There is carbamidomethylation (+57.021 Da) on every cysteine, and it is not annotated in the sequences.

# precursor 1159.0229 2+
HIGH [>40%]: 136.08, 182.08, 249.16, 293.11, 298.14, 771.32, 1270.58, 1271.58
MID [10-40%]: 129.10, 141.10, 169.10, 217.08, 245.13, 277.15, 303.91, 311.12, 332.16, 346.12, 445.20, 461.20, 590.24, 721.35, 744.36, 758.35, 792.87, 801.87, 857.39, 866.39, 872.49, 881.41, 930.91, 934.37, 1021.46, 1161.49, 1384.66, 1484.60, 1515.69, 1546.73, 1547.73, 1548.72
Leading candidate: YLPAEFLADHPEYPFSEEY, probability 90%
Calculated monoisotopic mass: 2316.0263 Da; Mass error: +2.1 ppm; Matched intensity: 52%; Taxon: Mus musculus; Observed mass: 2316.031 Da; Order not fixed by the main ion series: Y1-L2, P3-F6, L7-E12, P14-E17
Interpreted peaks:
249.16  a2
293.11  y2-H2O
136.08  immonium Y
298.14  internal PAE
771.32  y6
182.08  y1
346.12  internal SEE
277.15  b2
590.24  internal PFSEE
461.20  internal PFSE
311.12  y2
332.16  internal PFS
1546.73  b13
934.37  y7
721.35  b6

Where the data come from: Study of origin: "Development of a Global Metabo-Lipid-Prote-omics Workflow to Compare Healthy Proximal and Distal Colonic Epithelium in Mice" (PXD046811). Organism(s): Mus musculus. Sample details: genotype: wild type; health: healthy. Proteins were cut into peptides with trypsin. How were the spectra acquired? On Q Exactive HF-X, using HCD.